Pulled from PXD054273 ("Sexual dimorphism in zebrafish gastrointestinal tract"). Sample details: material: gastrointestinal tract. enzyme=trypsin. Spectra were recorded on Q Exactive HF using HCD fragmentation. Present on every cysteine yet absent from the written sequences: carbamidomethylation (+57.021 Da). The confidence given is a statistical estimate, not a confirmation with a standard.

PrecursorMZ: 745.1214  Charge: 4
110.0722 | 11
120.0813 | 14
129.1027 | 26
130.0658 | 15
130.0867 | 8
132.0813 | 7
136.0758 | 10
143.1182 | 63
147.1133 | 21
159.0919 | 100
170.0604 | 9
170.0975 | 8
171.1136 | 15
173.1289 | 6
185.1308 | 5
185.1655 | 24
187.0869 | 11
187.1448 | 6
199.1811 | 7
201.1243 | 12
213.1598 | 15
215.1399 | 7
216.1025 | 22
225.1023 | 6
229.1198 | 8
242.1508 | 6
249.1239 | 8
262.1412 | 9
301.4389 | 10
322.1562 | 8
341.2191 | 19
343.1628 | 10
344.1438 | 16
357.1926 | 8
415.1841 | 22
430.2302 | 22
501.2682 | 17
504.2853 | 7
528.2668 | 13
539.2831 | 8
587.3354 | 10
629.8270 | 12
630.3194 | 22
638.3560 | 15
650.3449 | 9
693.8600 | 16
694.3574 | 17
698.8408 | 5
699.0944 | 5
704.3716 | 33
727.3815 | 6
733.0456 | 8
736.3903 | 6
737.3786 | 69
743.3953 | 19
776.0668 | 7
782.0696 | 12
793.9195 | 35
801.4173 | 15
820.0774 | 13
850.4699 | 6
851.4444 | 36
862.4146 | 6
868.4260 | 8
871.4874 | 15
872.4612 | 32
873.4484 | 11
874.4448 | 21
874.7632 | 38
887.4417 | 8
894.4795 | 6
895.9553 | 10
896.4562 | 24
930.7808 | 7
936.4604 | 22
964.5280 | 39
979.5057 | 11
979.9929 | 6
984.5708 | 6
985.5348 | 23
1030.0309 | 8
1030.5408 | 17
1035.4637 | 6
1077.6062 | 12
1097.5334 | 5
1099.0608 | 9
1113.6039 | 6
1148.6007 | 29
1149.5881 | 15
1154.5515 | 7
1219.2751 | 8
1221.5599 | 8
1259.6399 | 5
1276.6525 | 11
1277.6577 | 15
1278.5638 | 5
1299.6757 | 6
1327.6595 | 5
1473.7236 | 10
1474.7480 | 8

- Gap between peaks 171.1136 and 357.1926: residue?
  Observed 186.0790, residue mass 186.0793, matched to tryptophan (W).

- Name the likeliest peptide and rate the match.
  GLWYDFHTGNSLISSGEEIKLEAPADK - confident

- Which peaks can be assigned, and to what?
  y(1): 147.1133
y(2): 262.1412
y(4): 430.2302
y(5): 501.2682
y(6): 630.3194
y(7): 743.3953
y(8): 871.4874
y(9): 984.5708
y(10): 1113.6039
y(12): 1299.6757
y(12)^2+: 650.3449
y(13)^2+: 693.8600
y(14): 1473.7236
y(14)^2+: 737.3786
y(15)^2+: 793.9195
y(16)^2+: 850.4699
y(19)^2+: 979.5057
y(20)^2+: 1030.0309
y(23)^3+: 820.0774
y(24)^3+: 874.4448
y(25)^3+: 936.4604
b(2): 171.1136
b(3): 357.1926
b(11): 1278.5638
y(1)-18: 129.1027
y(1)-17: 130.0867
a(2): 143.1182
internal SL-28: 173.1289
internal SL: 201.1243
Imm-H: 110.0722
Imm-F: 120.0813
Imm-Y: 136.0758
Imm-W: 159.0919
y(13)^2+ isotope: 694.3574
y(20)^2+ isotope: 1030.5408